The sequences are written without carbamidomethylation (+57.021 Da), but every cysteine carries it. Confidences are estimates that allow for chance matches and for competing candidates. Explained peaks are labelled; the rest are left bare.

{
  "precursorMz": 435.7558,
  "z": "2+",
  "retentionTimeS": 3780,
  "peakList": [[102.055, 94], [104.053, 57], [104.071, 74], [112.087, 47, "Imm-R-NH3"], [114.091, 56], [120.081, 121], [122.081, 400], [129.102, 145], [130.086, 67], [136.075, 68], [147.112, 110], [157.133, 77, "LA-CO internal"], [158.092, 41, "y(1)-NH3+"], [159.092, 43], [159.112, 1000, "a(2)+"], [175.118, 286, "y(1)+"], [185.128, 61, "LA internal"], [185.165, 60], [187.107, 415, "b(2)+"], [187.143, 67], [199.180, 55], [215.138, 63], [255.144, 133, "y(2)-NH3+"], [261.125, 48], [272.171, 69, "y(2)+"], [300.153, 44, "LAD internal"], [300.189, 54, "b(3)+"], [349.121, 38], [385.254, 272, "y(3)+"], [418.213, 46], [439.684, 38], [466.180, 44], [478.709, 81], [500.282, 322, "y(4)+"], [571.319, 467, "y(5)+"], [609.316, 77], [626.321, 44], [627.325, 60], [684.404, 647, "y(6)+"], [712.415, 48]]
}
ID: SVLADLPR (confidence 99%)
Mods: none | Monoisotopic mass: 869.4971 Da | Cleavages seen: 6 of 7 | Neutral mass: 869.497 Da

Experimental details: The biological source of the sample is Marchantia polymorpha. Experimental condition: run type: fraction series; material: thallus with rhizoids; pooled conditions: Tak-1, Tak-2, Mpfer-1, Mpmri-1; extract: strong cation exchange fractionation; fraction: SCX fraction 6. Protein cleavage by trypsin. The measurements used Q Exactive Plus as the mass spectrometer and HCD for fragmentation.